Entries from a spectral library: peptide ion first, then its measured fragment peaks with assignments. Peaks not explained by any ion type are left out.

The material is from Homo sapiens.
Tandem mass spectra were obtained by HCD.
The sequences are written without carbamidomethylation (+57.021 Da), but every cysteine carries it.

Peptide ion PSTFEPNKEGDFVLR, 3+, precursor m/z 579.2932
mass_to_charge:120.080, rel:100, id:F immonium
mass_to_charge:157.097, rel:34, id:a2
mass_to_charge:167.081, rel:18, id:b2-H2O
mass_to_charge:175.119, rel:78, id:y1
mass_to_charge:185.092, rel:24, id:b2
mass_to_charge:185.164, rel:71, id:int(VL-CO)
mass_to_charge:212.103, rel:24, id:int(PN)
mass_to_charge:213.159, rel:49, id:int(VL)
mass_to_charge:221.128, rel:32, id:int(TF-CO)
mass_to_charge:243.145, rel:14, id:int(NK)
mass_to_charge:249.122, rel:19, id:int(TF)
mass_to_charge:277.118, rel:21, id:int(FE)
mass_to_charge:340.197, rel:14, id:int(PNK)
mass_to_charge:482.265, rel:18, id:y8^2
mass_to_charge:534.338, rel:32, id:y4
mass_to_charge:587.812, rel:46, id:y10^2
mass_to_charge:643.330, rel:19, id:y11-H2O^2
mass_to_charge:706.387, rel:88, id:y6
mass_to_charge:835.431, rel:64, id:y7
mass_to_charge:945.508, rel:18, id:y8-H2O
mass_to_charge:963.520, rel:18, id:y8
mass_to_charge:1077.557, rel:19, id:y9
mass_to_charge:1174.616, rel:52, id:y10
Certainty: very strong, 99%